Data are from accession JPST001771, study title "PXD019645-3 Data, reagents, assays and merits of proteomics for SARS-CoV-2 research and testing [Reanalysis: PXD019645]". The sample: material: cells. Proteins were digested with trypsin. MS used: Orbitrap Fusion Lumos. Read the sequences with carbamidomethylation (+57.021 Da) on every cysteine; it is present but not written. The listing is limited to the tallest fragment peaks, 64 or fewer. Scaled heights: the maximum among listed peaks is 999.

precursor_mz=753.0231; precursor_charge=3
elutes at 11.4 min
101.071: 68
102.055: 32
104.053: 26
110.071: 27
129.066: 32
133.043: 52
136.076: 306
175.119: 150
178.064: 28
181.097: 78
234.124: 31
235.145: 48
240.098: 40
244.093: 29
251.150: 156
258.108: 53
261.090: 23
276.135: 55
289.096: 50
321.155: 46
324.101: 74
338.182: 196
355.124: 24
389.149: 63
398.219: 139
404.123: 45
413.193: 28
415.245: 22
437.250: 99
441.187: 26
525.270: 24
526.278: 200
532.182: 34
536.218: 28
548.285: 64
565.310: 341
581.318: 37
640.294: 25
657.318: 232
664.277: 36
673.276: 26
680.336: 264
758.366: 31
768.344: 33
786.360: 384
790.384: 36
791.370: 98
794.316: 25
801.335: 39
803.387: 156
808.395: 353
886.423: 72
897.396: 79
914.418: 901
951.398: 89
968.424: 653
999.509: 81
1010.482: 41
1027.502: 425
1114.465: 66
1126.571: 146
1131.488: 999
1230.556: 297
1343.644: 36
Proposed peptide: LHFQMEQIVYCQDQVYR (prob. 70%); or LHFQMEQLVYCQDQVYR (prob. 30%)
The sequence fits with Ile and with Leu.
Observed mass: 2256.047 Da
Fragment assignments for the first candidate: 101.071 [imm Q] | 102.055 [imm E] | 104.053 [imm M] | 110.071 [imm H] | 133.043 [imm C(cam)] | 136.076 [imm Y] | 175.119 [y1] | 240.098 [int EQ-H2O] | 244.093 [int QD] | 251.150 [b2] | 258.108 [int EQ] | 261.090 [int ME] | 276.135 [int FQ] | 289.096 [int CQ] | 321.155 [y2-NH3] | 324.101 [int YC] | 338.182 [y2] | 389.149 [int QME] | 398.219 [b3] | 404.123 [int CQD] | 413.193 [int HFQ] | 437.250 [y3] | 526.278 [b4] | 532.182 [int CQDQ] | 536.218 [int FQME] | 548.285 [y4-NH3] | 565.310 [y4] | 640.294 [b5-NH3] | 657.318 [b5] | 680.336 [y5] | 758.366 [a6] | 768.344 [b6-H2O] | 786.360 [b6] | 790.384 [y6-H2O] | 791.370 [y6-NH3] | 808.395 [y6] | 886.423 [a7] | 897.396 [b7-NH3] | 914.418 [b7] | 951.398 [y7-NH3] | 968.424 [y7] | 999.509 [a8] | 1010.482 [b8-NH3] | 1027.502 [b8] | 1114.465 [y8-NH3] | 1126.571 [b9] | 1131.488 [y8] | 1230.556 [y9] | 1343.644 [y10]